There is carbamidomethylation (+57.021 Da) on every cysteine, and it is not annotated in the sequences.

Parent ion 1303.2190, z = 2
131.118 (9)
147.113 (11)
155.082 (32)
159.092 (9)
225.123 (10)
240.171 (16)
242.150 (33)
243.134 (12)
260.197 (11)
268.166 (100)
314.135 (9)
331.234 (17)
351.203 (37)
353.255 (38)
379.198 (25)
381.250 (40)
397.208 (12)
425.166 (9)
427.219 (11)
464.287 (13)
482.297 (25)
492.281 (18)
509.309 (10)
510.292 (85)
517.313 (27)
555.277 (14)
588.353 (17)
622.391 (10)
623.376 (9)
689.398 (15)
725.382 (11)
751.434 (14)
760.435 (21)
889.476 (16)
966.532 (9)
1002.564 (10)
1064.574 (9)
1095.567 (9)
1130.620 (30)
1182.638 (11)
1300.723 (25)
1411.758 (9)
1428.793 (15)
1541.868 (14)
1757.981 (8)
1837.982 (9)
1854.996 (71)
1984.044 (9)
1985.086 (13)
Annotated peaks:
ion	m/z
y1	147.113
y2	260.197
y3	331.234
y4	517.313
y5	588.353
y6	689.398
y7	760.435
y8	889.476
y9	1002.564
y11	1130.620
y13	1300.723
y14	1428.793
y15	1541.868
y18	1854.996
y19	1984.044
y23^2	1182.638
b2	242.150
b5	509.309
b6	622.391
b7	751.434
y14-NH3	1411.758
y18-NH3	1837.982
b2-NH3	225.123
b4-NH3	379.198
b5-NH3	492.281
internal PG	155.082
internal LE	243.134
internal PGL	268.166
internal EPS	314.135
internal PGLL	381.250
internal LEPS	427.219
internal PGLLE	510.292
internal PSELQ	555.277
immonium W	159.092
Peptide: LQPGLLEPSELQGLGALEATAWALK
How sure: high, 99%
Explained intensity: 77% | Backbone bonds with an ion: 17 of 24 | Species: Homo sapiens | Measured neutral mass: 2604.423 Da | Residues whose order the peaks leave open: L1-Q2, P3-L5, P8-E10, G13-L14, G15-A16

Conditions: Species: Homo sapiens. Sample conditions: clinical group: histologically normal; time: adult; material: monocytes; extract: basic reversed-phase peptide fractionation; method: basic reversed-phase fractionation, LTQ Orbitrap Elite; fraction: 02. The protease here was trypsin. MS/MS fragmentation: HCD.